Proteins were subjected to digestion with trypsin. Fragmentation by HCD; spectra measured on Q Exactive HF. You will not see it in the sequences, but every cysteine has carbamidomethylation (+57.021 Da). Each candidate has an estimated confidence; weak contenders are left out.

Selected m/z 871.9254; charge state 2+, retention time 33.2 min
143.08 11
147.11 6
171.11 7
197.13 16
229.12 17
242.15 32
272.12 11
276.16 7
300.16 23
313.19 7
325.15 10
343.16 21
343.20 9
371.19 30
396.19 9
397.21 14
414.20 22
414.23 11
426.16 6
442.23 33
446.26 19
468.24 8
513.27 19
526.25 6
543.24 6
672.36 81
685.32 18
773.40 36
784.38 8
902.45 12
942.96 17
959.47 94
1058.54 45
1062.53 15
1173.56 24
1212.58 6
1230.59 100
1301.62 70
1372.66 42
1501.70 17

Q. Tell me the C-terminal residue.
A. Lysine (K).

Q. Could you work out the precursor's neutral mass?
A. Multiplying (m/z − 1.00728) by 2 gives a neutral mass of 1741.836 Da.

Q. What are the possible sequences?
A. AAVEAAGDVGETPEGLEK (very strong)

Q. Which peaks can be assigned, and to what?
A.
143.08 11 b2
147.11 6 y1
171.11 7 int. AV
197.13 16 ?
229.12 17 int. VE
242.15 32 b3
272.12 11 int. EAA
276.16 7 y2
300.16 23 int. AVE
313.19 7 ?
325.15 10 ?
343.16 21 int. AGDV
343.20 9 a4
371.19 30 b4
396.19 9 ?
397.21 14 int. PEGL
414.20 22 ?
414.23 11 a5
426.16 6 ?
442.23 33 b5
446.26 19 y4
468.24 8 ?
513.27 19 b6
526.25 6 int. PEGLE
543.24 6 ?
672.36 81 y6
685.32 18 b8
773.40 36 y7
784.38 8 b9
902.45 12 y8
942.96 17 ?
959.47 94 y9
1058.54 45 y10
1062.53 15 ?
1173.56 24 y11
1212.58 6 y12-18
1230.59 100 y12
1301.62 70 y13
1372.66 42 y14
1501.70 17 y15

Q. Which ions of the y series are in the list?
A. y1, y2, y4, y6, y7, y8, y9, y10, y11, y12, y13, y14 and y15.

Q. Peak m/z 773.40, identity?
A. The ion y7 accounts for m/z 773.40: the last 7 residues (TPEGLEK), charge 1+.

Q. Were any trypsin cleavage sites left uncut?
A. Missed sites: 0.

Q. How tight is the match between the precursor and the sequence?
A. We calculate m/z 871.9258, so the error is -0.4 ppm.